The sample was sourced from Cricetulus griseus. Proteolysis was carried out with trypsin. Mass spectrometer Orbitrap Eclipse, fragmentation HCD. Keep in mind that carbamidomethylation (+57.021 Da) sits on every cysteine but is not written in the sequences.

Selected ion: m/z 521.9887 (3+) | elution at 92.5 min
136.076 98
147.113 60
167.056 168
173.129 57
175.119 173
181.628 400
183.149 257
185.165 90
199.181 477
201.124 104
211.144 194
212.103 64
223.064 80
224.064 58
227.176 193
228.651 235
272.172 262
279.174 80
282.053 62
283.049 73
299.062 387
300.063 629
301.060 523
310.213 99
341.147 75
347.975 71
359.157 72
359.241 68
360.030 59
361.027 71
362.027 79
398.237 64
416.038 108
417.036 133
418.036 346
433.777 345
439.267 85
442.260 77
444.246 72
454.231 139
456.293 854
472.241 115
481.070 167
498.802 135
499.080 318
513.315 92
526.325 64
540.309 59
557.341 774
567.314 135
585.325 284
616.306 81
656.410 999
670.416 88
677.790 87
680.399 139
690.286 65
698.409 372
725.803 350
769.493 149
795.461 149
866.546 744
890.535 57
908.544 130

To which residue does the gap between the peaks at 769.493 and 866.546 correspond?
A difference of 97.053 is observed; it matches proline (P), residue mass 97.053.

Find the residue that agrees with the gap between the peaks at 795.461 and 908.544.
Observed difference: 113.083. Matching residue: leucine or isoleucine (L/I). Residue mass: 113.084.

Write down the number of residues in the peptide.
15 residues.

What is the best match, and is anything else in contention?
LLGATELPIVTPALR (prob. 0.99)

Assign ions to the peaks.
175.119 y1, 359.241 y3, 456.293 y4, 228.651 y4 2+, 557.341 y5, 279.174 y5 2+, 656.410 y6, 769.493 y7, 866.546 y8, 433.777 y8 2+, 227.176 b2, 585.325 b6, 698.409 b7, 795.461 b8, 908.544 b9, 439.267 y4-NH3, 567.314 b6-H2O, 680.399 b7-H2O, 890.535 b9-H2O, 199.181 a2, 670.416 a7, 173.129 int VT-CO, 183.149 int LP-CO, 201.124 int VT, 211.144 int LP, 310.213 int PIV, 359.157 int GATE